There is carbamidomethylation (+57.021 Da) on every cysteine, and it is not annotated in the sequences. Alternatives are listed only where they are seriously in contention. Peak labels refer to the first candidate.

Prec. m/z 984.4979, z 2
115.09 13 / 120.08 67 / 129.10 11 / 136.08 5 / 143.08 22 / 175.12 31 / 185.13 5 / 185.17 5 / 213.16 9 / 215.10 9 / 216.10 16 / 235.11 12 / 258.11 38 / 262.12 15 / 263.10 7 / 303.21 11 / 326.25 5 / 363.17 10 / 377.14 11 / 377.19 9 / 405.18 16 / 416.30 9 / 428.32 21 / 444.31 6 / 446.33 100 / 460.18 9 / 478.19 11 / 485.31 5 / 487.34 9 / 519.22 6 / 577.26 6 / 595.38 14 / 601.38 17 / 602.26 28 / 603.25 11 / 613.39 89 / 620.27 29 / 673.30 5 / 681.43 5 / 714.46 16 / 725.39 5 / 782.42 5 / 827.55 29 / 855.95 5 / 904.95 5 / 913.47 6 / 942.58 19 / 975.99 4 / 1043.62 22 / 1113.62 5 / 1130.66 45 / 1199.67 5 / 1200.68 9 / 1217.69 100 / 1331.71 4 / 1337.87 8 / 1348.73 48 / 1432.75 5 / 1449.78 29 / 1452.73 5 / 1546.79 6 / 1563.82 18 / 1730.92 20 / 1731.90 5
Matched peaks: 175.12 y1, 303.21 y2, 416.30 y3, 487.34 y4, 601.38 y5, 714.46 y6, 827.55 y7, 942.58 y8, 1043.62 y9, 1130.66 y10, 1217.69 y11, 1348.73 y12, 1449.78 y13, 725.39 y13^2, 1563.82 y14, 782.42 y14^2, 855.95 y15^2, 143.08 b1, 258.11 b2, 405.18 b3, 519.22 b4, 620.27 b5, 1199.67 y11-H2O, 1432.75 y13-NH3, 1546.79 y14-NH3, 904.95 y16-NH3^2, 602.26 b5-H2O, 115.09 a1, 377.19 a3, 975.99 prec-NH3^2, 185.13 int. AL, 216.10 int. NT, 235.11 int. DF-CO, 262.12 int. FN, 263.10 int. DF, 363.17 int. FNT, 478.19 int. DFNT, 120.08 immonium F
Sequence: (+43.01)-VDFNTMSSTDLLNALKR [99%]
Chemical formula: C83H138N24O29S | Bonds covered: 16 of 16 | Species: Homo sapiens

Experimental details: The analysed material came from Homo sapiens. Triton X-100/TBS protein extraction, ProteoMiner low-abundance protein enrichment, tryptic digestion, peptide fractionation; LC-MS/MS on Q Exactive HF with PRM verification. Sample details: material: liver tissue; method: LC-MS/MS, Q Exactive HF. Proteolysis: trypsin. The spectra were recorded with HCD fragmentation.